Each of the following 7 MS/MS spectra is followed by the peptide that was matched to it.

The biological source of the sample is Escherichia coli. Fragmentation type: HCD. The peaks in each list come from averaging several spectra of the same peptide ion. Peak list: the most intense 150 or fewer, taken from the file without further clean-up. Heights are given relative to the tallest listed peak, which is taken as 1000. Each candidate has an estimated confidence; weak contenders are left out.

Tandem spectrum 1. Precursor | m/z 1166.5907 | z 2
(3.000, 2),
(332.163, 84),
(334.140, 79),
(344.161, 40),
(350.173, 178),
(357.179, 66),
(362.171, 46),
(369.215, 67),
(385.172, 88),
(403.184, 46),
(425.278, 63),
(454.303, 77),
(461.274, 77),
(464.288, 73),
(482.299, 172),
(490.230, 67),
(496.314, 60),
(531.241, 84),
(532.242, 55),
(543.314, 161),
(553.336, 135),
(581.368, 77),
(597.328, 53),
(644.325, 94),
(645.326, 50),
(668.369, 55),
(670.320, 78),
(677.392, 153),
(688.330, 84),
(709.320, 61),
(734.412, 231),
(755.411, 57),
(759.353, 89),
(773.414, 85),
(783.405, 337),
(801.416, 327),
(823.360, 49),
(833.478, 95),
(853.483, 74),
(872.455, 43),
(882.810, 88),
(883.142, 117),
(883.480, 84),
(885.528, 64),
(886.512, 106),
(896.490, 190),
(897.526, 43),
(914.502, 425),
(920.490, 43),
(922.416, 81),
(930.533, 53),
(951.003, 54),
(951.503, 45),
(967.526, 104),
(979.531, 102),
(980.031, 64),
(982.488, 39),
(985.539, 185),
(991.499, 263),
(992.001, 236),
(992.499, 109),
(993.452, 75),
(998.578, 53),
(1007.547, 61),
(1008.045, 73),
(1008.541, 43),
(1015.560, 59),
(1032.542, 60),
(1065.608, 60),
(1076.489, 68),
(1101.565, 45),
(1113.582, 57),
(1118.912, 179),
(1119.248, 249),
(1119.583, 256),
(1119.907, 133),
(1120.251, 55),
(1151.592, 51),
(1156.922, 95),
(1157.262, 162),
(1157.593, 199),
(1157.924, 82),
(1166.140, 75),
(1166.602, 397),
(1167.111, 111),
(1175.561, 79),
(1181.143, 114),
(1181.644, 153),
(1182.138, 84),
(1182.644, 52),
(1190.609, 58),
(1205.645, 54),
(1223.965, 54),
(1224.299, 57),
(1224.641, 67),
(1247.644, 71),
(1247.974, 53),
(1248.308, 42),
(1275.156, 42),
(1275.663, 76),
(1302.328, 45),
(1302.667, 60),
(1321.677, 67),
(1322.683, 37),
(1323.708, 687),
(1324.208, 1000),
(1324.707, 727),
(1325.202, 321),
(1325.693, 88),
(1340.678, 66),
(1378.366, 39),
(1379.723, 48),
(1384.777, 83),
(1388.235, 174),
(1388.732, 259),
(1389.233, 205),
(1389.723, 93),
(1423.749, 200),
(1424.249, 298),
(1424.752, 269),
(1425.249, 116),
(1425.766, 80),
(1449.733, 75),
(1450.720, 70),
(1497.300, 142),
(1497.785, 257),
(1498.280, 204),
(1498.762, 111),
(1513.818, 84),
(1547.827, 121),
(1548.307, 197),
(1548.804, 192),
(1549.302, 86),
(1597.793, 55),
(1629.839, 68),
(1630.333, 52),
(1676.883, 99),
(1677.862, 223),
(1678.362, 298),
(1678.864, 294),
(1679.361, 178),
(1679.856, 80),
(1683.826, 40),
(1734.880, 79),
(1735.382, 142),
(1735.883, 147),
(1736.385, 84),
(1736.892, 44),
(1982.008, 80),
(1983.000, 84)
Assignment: DQMPALYEGSEITGALLPEVAK (0.90)
Monoisotopic mass: 2331.1668 Da
Backbone bonds with an ion: 6 of 21
Protein: Xylulose kinase (xylB, P09099)
Interpreted peaks: 1166.60: p++; 1157.59: p-H2O++; 543.31: y5; 1167.11: p++ isotope; 979.53: y19++; 1676.88: y16; 1513.82: y15; 1384.78: y14; 980.03: y19++ isotope; 998.58: y10

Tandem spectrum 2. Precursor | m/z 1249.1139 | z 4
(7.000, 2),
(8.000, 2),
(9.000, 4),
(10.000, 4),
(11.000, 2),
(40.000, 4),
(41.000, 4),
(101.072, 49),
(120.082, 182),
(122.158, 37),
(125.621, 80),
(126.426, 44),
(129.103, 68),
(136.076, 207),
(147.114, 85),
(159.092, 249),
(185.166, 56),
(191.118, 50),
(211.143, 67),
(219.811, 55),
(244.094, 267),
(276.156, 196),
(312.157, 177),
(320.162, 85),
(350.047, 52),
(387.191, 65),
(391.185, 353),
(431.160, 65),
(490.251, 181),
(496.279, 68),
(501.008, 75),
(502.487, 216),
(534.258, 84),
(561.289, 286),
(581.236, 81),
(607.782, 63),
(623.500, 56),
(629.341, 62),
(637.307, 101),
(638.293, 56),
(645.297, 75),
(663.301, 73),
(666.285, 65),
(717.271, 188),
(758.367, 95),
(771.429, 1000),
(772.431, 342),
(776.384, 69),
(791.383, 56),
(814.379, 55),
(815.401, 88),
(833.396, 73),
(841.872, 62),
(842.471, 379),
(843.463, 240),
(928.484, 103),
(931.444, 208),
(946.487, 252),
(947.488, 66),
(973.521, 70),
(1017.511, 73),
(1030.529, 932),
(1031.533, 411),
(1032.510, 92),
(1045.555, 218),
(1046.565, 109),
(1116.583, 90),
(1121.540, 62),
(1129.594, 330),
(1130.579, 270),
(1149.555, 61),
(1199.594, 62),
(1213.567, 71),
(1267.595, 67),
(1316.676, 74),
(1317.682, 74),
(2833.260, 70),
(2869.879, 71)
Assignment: EDGFLTLGLVATDDEGQVIGYVAFSPVDVQGEDLQWVGMAPLAVDEK (0.90)
Monoisotopic mass: 4992.4267 Da
Backbone bonds with an ion: 16 of 46
Protein: Uncharacterized N-acetyltransferase YhbS (yhbS, P63417)
Interpreted peaks: 771.43: y7; 1030.53: y10; 1031.53: y10 isotope; 842.47: y8; 391.19: y3; 772.43: y7 isotope; 1129.59: y11; 561.29: y5; 946.49: b9; 159.09: Imm-W; 843.46: y8 isotope; 1045.56: b10; 136.08: Imm-Y; 276.16: y2; 120.08: Imm-F; 490.25: y4; 312.16: internal-PVD; 1046.57: b10 isotope; 928.48: b9-H2O; 758.37: b7-H2O; 1116.58: b11; 815.40: b8-H2O; 320.16: internal-GYV; 147.11: y1; 645.30: b6-H2O; 833.40: b8; 663.30: b6; 973.52: y9; 776.38: b7; 496.28: internal-PLAVD; 129.10: y1-H2O; 211.14: internal-PL; 947.49: b9 isotope; 387.19: internal-VATD; 431.16: b4-H2O; 101.07: Imm-Q

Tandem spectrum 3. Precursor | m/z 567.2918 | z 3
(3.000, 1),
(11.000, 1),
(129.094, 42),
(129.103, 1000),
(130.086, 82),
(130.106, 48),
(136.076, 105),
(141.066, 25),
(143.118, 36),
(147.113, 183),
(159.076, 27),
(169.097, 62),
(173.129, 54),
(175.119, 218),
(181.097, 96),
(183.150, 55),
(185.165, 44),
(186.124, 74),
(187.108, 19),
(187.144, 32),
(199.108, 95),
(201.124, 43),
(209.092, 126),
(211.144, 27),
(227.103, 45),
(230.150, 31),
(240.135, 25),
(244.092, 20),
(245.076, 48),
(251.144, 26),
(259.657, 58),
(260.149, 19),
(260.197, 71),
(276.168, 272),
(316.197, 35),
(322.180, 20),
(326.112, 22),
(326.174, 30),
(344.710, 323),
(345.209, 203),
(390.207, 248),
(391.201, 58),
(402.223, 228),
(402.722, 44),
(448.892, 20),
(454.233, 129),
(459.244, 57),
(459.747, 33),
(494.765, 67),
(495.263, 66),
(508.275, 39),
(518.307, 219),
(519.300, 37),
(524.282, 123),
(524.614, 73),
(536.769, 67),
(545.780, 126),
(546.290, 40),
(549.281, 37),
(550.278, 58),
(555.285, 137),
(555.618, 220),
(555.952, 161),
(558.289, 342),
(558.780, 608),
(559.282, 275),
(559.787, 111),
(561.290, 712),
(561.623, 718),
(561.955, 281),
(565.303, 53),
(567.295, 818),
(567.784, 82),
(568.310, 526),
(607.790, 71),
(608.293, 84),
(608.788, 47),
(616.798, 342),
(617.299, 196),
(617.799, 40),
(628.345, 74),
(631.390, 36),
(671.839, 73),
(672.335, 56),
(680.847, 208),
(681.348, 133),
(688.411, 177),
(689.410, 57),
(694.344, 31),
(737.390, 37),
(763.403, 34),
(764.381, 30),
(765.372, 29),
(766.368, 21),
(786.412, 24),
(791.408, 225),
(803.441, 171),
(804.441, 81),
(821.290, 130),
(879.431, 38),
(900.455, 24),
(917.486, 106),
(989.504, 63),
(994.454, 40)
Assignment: EPIKN(+0.98)EANN(+0.98)GLKNTR (0.99)
Monoisotopic mass: 1698.8537 Da
Backbone bonds with an ion: 13 of 14
Protein: Peptidyl-prolyl cis-trans isomerase B (ppiB, P23869)
Interpreted peaks: 567.30: p+++; 561.62: p-H2O+++ isotope; 561.29: p-H2O+++; 616.80: y11++; 344.71: y6++; 561.96: p-H2O+++ 2nd isotope; 276.17: y2; 390.21: y3; 402.22: y7++; 518.31: y4; 175.12: y1; 680.85: y12++; 345.21: y6++ isotope; 617.30: y11++ isotope; 688.41: y6; 803.44: y7; 681.35: y12++ isotope; 454.23: y12+++; 209.09: b2-H2O; 524.28: y14+++; 917.49: y8; 199.11: a2; 608.29: y11-H2O++ isotope; 804.44: y7 isotope; 671.84: y12-H2O++; 524.61: y14+++ isotope; 607.79: y11-H2O++; 494.77: y9++; 495.26: y9++ isotope; 259.66: y4++; 550.28: y10-H2O++; 459.24: y8++; 689.41: y6 isotope; 672.34: y12-H2O++ isotope; 183.15: internal-PI-CO; 565.30: b5-H2O; 245.08: internal-N(+0.98)E; 608.79: y11-H2O++ 2nd isotope; 227.10: b2; 402.72: y7++ isotope; 617.80: y11++ 2nd isotope; 994.45: b9-H2O; 879.43: b8-H2O; 737.39: y13++; 631.39: y5; 316.20: y5++; 459.75: y8++ isotope; 694.34: b6-H2O; 765.37: b7-H2O; 211.14: internal-PI; 251.14: y4-NH3++; 786.41: y7-NH3; 900.46: y8-NH3; 766.37: b7-H2O isotope; 322.18: b3-H2O

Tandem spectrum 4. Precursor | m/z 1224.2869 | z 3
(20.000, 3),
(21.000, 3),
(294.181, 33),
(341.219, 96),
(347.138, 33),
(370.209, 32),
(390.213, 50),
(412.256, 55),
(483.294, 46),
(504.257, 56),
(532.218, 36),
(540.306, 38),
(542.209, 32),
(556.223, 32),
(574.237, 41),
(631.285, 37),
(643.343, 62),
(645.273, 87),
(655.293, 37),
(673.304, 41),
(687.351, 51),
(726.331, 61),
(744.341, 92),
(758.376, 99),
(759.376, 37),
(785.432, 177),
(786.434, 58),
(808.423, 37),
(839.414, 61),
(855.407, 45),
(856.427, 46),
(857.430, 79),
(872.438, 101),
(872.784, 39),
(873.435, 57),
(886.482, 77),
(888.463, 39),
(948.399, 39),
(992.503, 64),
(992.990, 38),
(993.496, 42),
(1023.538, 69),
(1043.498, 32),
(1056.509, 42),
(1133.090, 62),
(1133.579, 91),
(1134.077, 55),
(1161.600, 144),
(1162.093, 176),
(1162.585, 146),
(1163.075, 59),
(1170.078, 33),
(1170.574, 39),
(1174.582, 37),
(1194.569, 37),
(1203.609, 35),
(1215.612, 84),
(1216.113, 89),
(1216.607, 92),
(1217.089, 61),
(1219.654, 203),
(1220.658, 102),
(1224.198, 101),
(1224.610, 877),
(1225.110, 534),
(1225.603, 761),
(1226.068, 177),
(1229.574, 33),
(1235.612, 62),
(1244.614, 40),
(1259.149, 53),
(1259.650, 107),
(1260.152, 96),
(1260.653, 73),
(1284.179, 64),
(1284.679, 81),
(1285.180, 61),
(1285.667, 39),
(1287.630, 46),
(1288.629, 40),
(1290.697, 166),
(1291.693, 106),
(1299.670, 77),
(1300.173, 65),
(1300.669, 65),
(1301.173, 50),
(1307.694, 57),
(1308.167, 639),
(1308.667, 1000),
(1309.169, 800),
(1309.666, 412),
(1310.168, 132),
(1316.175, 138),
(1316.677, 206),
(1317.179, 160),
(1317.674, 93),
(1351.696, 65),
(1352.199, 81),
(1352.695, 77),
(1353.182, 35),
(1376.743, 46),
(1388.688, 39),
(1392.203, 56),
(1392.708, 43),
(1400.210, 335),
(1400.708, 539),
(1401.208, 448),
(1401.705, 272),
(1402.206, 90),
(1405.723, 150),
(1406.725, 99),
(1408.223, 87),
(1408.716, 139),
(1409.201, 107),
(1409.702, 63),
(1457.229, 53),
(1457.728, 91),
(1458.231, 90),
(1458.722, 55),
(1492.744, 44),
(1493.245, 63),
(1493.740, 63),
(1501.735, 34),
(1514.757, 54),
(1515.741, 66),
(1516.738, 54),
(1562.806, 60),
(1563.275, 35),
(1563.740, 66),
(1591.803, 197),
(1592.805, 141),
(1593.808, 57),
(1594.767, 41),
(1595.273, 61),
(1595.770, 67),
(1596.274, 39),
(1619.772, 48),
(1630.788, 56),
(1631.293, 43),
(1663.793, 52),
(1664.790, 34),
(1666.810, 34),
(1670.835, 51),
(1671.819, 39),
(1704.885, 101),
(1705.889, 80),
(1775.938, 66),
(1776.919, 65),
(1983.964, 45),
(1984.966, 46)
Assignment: DM(+15.99)TGFSITLLKVDDETLALWDAPVHTPALNWGK (0.90)
Monoisotopic mass: 3669.8389 Da
Backbone bonds with an ion: 11 of 32
Protein: PEP-dependent dihydroxyacetone kinase, dihydroxyacetone-binding subunit DhaK (dhaK, P76015)
Interpreted peaks: 1219.65: y11; 1591.80: y14; 785.43: y7; 1290.70: y12; 1405.72: y13; 1592.81: y14 isotope; 1291.69: y12 isotope; 1220.66: y11 isotope; 1704.89: y15; 1406.73: y13 isotope; 1216.61: y22-H2O++ 2nd isotope; 1216.11: y22-H2O++ isotope; 1215.61: y22-H2O++; 1705.89: y15 isotope; 886.48: y8; 1023.54: y9; 1775.94: y16; 1776.92: y16 isotope; 1217.09: y22-H2O++ 3rd isotope; 786.43: y7 isotope; 1593.81: y14 2nd isotope; 504.26: y4; 1663.79: b15-H2O; 390.21: y3; 1388.69: y13-NH3; 888.46: y16++; 1664.79: b15-H2O isotope

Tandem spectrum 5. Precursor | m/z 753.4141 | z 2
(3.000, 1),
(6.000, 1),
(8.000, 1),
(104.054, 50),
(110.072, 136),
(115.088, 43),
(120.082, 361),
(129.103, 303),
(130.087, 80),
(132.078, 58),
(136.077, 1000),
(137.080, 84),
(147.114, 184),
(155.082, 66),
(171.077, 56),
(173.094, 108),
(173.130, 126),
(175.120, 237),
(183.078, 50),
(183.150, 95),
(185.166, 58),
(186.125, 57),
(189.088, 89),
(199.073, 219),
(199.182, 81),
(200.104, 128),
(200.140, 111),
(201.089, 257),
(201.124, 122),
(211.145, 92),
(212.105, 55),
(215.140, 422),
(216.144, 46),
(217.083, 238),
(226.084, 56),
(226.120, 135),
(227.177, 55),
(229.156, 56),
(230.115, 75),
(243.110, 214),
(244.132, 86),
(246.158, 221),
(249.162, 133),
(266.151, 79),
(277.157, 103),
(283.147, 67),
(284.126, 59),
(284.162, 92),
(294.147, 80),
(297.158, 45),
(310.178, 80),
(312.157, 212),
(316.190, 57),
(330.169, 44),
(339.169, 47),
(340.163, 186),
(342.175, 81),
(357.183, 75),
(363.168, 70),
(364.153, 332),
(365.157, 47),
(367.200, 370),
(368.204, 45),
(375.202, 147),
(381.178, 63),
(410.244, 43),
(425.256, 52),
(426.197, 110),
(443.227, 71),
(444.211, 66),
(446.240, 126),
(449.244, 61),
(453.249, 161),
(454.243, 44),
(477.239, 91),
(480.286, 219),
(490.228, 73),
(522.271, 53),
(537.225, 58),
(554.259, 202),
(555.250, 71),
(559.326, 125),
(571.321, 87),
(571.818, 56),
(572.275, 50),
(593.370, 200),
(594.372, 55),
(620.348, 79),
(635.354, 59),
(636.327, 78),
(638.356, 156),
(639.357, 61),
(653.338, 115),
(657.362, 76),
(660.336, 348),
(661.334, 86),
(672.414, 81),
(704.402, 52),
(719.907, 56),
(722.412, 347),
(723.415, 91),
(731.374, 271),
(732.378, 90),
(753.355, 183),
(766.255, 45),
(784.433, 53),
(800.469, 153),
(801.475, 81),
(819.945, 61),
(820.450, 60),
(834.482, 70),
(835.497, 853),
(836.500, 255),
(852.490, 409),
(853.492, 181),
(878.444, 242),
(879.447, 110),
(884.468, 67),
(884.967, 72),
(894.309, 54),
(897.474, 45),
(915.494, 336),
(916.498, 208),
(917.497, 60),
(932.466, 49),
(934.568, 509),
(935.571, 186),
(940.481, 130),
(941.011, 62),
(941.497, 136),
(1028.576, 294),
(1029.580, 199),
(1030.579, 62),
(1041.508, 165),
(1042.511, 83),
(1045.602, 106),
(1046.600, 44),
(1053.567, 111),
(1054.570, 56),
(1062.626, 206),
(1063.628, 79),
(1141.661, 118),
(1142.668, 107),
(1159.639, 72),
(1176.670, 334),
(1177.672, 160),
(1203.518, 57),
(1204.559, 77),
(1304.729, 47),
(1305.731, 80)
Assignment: ESINQVIELLGYK (0.99)
Monoisotopic mass: 1504.8137 Da
Backbone bonds with an ion: 11 of 12
Interpreted peaks: 136.08: Imm-Y; 835.50: y7; 934.57: y8; 367.20: y3; 722.41: y6; 1176.67: y10; 129.10: y1-H2O; 836.50: y7 isotope; 217.08: b2; 480.29: y4; 199.07: b2-H2O; 312.16: b3-H2O; 1062.63: y9; 554.26: b5-H2O; 593.37: y5; 935.57: y8 isotope; 147.11: y1; 1177.67: y10 isotope; 426.20: b4-H2O; 1045.60: y9-NH3; 723.42: y6 isotope; 189.09: a2; 137.08: Imm-Y isotope; 342.18: internal-NQV; 130.09: y1-NH3; 310.18: y2; 1063.63: y9 isotope; 1159.64: y10-NH3; 443.23: internal-SINQ; 444.21: b4; 594.37: y5 isotope; 704.40: y6-H2O; 572.28: b5; 368.20: y3 isotope; 330.17: b3; 1046.60: y9-NH3 isotope

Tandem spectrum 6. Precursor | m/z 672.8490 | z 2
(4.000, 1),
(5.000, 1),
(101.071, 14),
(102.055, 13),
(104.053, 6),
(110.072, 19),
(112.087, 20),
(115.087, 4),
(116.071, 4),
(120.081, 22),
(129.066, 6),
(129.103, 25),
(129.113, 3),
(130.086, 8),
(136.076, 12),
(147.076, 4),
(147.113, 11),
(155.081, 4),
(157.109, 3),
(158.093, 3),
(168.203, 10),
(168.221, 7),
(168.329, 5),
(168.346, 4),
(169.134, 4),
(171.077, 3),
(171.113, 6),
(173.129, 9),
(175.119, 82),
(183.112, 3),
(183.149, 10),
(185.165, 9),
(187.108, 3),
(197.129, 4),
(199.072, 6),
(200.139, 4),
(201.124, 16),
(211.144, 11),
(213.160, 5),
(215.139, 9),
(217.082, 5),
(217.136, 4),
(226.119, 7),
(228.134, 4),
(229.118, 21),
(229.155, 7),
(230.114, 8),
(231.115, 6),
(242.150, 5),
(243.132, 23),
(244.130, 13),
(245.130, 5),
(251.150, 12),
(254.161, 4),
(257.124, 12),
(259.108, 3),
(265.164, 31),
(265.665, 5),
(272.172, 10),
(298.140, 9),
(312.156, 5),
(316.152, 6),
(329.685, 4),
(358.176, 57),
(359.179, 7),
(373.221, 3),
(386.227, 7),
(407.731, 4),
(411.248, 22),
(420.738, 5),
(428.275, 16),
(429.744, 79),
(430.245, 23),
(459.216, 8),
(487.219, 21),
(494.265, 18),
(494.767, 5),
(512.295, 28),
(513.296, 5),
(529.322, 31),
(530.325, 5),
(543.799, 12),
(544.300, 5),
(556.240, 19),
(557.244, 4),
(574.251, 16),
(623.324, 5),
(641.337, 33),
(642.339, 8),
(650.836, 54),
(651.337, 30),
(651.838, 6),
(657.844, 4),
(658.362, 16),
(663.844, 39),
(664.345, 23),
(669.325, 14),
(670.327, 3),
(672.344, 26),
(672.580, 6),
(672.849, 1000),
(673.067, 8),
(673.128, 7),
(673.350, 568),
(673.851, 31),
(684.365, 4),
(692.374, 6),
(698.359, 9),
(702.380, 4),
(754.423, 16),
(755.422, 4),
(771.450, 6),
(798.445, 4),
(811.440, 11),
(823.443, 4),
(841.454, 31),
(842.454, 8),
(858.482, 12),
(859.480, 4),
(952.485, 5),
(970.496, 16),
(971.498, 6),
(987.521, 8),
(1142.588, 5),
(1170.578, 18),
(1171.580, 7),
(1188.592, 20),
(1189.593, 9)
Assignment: E(-18.01)FVESLETPRR (0.99)
Monoisotopic mass: 1343.6834 Da
Backbone bonds with an ion: 8 of 10
Protein: 6-phosphogluconate dehydrogenase, decarboxylating (gnd, P00350)
Interpreted peaks: 672.85: p++; 673.35: p++ isotope; 175.12: y1; 429.74: y7++; 358.18: b3; 663.84: p-H2O++; 641.34: y5-NH3; 673.85: p++ 2nd isotope; 841.45: y7-NH3; 529.32: y4; 512.30: y4-NH3; 664.35: p-H2O++ isotope; 243.13: internal-LE; 430.25: y7++ isotope; 411.25: y3-NH3; 120.08: Imm-F; 487.22: b4; 229.12: internal-VE; 112.09: Imm-R-NH3; 556.24: b5-H2O; 1170.58: b10; 494.27: y8++; 970.50: y8-NH3; 658.36: y5; 428.28: y3; 574.25: b5; 754.42: y6-NH3; 201.12: internal-SL; 669.33: b6-H2O; 102.06: Imm-E; 543.80: y9++; 858.48: y7; 215.14: internal-LE-CO; 298.14: internal-VES-H2O; 173.13: internal-SL-CO; 842.45: y7-NH3 isotope; 642.34: y5-NH3 isotope; 987.52: y8; 1171.58: b10 isotope; 359.18: b3 isotope; 386.23: y6++; 231.12: a2; 316.15: internal-VES; 771.45: y6; 199.07: internal-ES-H2O; 971.50: y8-NH3 isotope; 494.77: y8++ isotope; 217.08: internal-ES; 1142.59: a10; 513.30: y4-NH3 isotope; 420.74: y7-H2O++; 544.30: y9++ isotope; 530.33: y4 isotope; 329.69: y5++; 755.42: y6-NH3 isotope; 254.16: internal-PR; 859.48: y7 isotope; 557.24: b5-H2O isotope; 259.11: b2; 158.09: y1-NH3; 670.33: b6-H2O isotope; 183.11: internal-SL-H2O; 157.11: y1-H2O; 129.11: Imm-R

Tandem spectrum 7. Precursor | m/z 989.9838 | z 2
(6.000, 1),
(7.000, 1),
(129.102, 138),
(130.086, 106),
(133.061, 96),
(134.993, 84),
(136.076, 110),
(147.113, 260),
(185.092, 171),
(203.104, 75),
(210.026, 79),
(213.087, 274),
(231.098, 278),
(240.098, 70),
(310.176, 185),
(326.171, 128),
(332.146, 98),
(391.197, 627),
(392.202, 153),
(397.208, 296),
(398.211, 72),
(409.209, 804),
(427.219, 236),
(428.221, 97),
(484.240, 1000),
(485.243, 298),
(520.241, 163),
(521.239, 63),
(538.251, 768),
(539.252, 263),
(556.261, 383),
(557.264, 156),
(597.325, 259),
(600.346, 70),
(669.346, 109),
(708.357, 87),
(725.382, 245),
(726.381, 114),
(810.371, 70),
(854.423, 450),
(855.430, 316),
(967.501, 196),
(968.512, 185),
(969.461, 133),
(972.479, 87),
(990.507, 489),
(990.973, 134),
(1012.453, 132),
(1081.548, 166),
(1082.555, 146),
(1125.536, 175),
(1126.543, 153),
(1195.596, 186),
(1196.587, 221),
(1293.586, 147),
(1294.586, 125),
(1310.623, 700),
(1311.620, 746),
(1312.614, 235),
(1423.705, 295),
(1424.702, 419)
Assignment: E(-18.01)LTTEIDNNIEQISSYK (0.99)
Monoisotopic mass: 1977.9531 Da
Backbone bonds with an ion: 14 of 16
Interpreted peaks: 484.24: y4; 409.21: b4-H2O; 538.25: b5-H2O; 1311.62: y11 isotope; 1310.62: y11; 854.42: y7; 1424.70: y12 isotope; 556.26: b5; 855.43: y7 isotope; 485.24: internal-NIEQ; 397.21: y3; 1423.71: y12; 231.10: internal-TE; 213.09: internal-TE-H2O; 539.25: b5-H2O isotope; 147.11: y1; 597.33: y5; 725.38: y6; 427.22: b4; 1312.61: y11 2nd isotope; 1196.59: y10 isotope; 967.50: y8; 1195.60: y10; 310.18: y2; 968.51: y8 isotope; 1125.54: b10; 185.09: internal-TT-H2O; 1081.55: y9; 557.26: b5 isotope; 1126.54: b10 isotope; 1293.59: y11-NH3; 1082.56: y9 isotope; 129.10: y1-H2O; 1012.45: b9; 326.17: b3; 1294.59: y11-NH3 isotope; 726.38: y6 isotope; 136.08: Imm-Y; 669.35: b6; 130.09: y1-NH3; 332.15: internal-TTE; 428.22: b4 isotope; 708.36: y6-NH3; 203.10: internal-TT; 398.21: y3 isotope